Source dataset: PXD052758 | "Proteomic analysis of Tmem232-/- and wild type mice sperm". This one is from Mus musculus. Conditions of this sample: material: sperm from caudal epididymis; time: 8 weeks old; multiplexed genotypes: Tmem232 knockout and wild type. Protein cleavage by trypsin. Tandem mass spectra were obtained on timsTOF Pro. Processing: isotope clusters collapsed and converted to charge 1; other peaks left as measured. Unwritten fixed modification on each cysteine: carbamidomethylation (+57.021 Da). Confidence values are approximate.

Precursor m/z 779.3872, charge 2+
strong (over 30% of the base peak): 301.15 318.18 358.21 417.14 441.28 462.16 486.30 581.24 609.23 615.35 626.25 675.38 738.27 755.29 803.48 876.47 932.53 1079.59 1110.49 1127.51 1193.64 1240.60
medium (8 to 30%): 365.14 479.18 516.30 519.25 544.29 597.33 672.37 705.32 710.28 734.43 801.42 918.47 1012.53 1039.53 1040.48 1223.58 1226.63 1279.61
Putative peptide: FDDTFEKNLSSVR [90%]
Mods: none
Monoisotopic mass: 1556.7471 Da
Intensity explained: 23%
Backbone bonds with an ion: 4 of 12
Order not fixed by the main ion series: F1-T4, N8-R13
Identified fragments: {"b4": 479.18, "b5": 626.25, "y6": 675.38, "b6": 755.29, "y7": 803.48, "y8": 932.53, "y9": 1079.59}